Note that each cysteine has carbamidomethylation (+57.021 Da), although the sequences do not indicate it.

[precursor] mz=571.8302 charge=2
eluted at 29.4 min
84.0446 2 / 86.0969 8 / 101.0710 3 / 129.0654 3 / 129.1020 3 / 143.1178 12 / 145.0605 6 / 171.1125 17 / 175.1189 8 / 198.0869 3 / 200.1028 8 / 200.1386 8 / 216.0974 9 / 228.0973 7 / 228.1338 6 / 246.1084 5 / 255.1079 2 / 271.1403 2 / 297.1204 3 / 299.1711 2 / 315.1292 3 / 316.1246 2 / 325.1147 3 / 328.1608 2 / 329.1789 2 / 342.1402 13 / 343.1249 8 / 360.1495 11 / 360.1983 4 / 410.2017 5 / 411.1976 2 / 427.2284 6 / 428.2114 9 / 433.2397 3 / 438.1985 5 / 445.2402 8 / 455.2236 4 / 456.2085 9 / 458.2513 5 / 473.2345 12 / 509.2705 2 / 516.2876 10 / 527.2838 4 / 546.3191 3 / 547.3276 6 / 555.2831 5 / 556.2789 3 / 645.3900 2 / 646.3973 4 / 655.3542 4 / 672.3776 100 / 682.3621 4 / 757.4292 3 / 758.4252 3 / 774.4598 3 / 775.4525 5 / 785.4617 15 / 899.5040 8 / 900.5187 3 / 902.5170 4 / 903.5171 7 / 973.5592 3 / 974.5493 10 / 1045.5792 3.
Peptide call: VAAGAQVINATK
Conf.: 90%
Molecular formula: C49H87N15O16
Intensity explained: 13%
Cleavages seen: 5 of 11
Protein: Elongation factor G (fusA, A0A9R0NRC4)
Position in protein: 338-349
Order not shown by the fragments: V1-A2, A3-G4, A5-Q6, N9-K12
Peak annotations: y4+ = 433.24, y5+ = 546.32, y6+ = 645.39, b2+ = 171.11, b4+ = 299.17, y1-H2O+ = 129.10, a2+ = 143.12, imm(Q-NH3) = 84.04, imm(L/I) = 86.10, imm(Q) = 101.07
Probably mixed in: SGTNIVGGVNAR, 2+, precursor 572.81. Ions: b2+ = 145.06, y1+ = 175.12, b3+ = 246.11, b4+ = 360.15, y3+ = 360.20, b5+ = 473.23, y5+ = 516.29, y7+ = 672.38, y8+ = 785.46, y9+ = 899.50

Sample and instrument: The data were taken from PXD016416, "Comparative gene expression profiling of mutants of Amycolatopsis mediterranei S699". Sample source (organism): Amycolatopsis mediterranei S699. Sample conditions: material: cells. For digestion, trypsin was used. Measured on Q Exactive.